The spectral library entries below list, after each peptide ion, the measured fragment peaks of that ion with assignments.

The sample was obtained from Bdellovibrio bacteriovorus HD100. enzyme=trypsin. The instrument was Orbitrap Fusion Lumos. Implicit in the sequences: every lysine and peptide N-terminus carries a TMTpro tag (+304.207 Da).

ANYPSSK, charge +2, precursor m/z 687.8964
BEGIN PEAKS
205.886 : 4
226.818 : 100
226.834 : 14
230.170 : 10
243.374 : 6
246.155 : 10
305.214 : 11 <tag ion>
312.817 : 5
343.178 : 6
355.068 : 6
356.068 : 7
357.066 : 6
360.024 : 5
362.024 : 8
376.248 : 15 <b1>
388.285 : 6
404.281 : 6
407.832 : 5
414.215 : 5
440.468 : 4
441.207 : 5
451.317 : 13 <y1>
489.291 : 7
490.296 : 23 <b2>
529.269 : 17
538.350 : 7 <y2>
625.361 : 18 <a3>
628.336 : 6
653.359 : 29 <b3>
654.902 : 10
655.339 : 12
655.402 : 51
678.897 : 7 <precursor-H2O++>
706.364 : 9
721.430 : 10
722.435 : 48 <y4>
745.282 : 5
757.403 : 5
885.490 : 8 <y5>
923.519 : 7
970.555 : 8
999.532 : 6 <y6>
1126.634 : 4
1148.661 : 10
1152.678 : 9
1154.689 : 7
1187.686 : 7
1199.682 : 7
1201.653 : 7
1212.651 : 8
1213.652 : 23
1214.695 : 12
1215.690 : 23
1216.717 : 52
1217.667 : 13
1218.661 : 18
1219.668 : 28
END PEAKS
Estimated confidence: 0.95

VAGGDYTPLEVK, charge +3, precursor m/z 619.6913
BEGIN PEAKS
136.075 : 33 <Imm-Y>
183.149 : 32 <int(PL-CO)>
211.144 : 23 <int(PL)>
226.816 : 13
226.831 : 4
230.170 : 6
232.176 : 4
233.178 : 5
237.123 : 3
243.133 : 4 <int(LE)>
274.689 : 3
288.202 : 7
301.114 : 4 <int(AGGD)>
305.214 : 13 <tag ion>
312.191 : 3 <int(TPL)>
322.176 : 2 <int(PLE-H2O)>
340.186 : 29 <int(PLE)>
362.135 : 3
376.288 : 6 <a1>
388.288 : 7
404.282 : 30 <b1>
445.287 : 11 <y5++>
451.319 : 88 <y1>
475.320 : 17 <b2>
475.749 : 7
484.753 : 15
510.277 : 4
521.288 : 3
532.340 : 10 <b3>
548.374 : 12
550.388 : 59 <y2>
589.362 : 10 <b4>
599.305 : 5
655.846 : 4
661.418 : 12 <y3-H2O>
679.430 : 52 <y3>
703.388 : 2
704.389 : 100 <b5>
760.448 : 2
792.513 : 20 <y4>
839.456 : 8 <a6>
848.960 : 7
849.460 : 25
849.960 : 35
851.467 : 14
867.451 : 34 <b6>
889.566 : 27 <y5>
924.475 : 12
940.503 : 6 <a7>
950.486 : 17 <b7-H2O>
968.499 : 28 <b7>
1077.561 : 3
1078.571 : 4
1083.593 : 2
1197.602 : 3
1282.688 : 3
1310.688 : 2
1467.742 : 2
1535.774 : 4
1537.777 : 13
1539.779 : 16
1545.801 : 7
1565.766 : 2
1566.785 : 3
END PEAKS
Estimated confidence: 0.99

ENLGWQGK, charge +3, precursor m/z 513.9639
BEGIN PEAKS
159.091 : 57 <Imm-W>
216.114 : 5 <int(GW-CO)>
226.810 : 8
226.825 : 100
230.169 : 7
244.107 : 8 <int(GW)>
268.172 : 5
298.118 : 8
305.215 : 17 <tag ion>
309.699 : 16
322.187 : 43
383.837 : 5
388.288 : 7
391.944 : 5
406.261 : 7 <a1>
418.296 : 8
427.337 : 5
431.261 : 6
434.257 : 10 <b1>
451.319 : 37 <y1>
508.341 : 75 <y2>
548.299 : 46 <b2>
619.373 : 27 <y3-NH3>
633.388 : 9 <a3>
636.398 : 13 <y3>
661.384 : 21 <b3>
701.447 : 6
706.371 : 14
718.405 : 78 <b4>
745.142 : 8
856.406 : 6
867.413 : 9
873.433 : 9
876.491 : 13
1155.812 : 8
1403.801 : 5
1513.631 : 5
END PEAKS
Estimated confidence: 0.99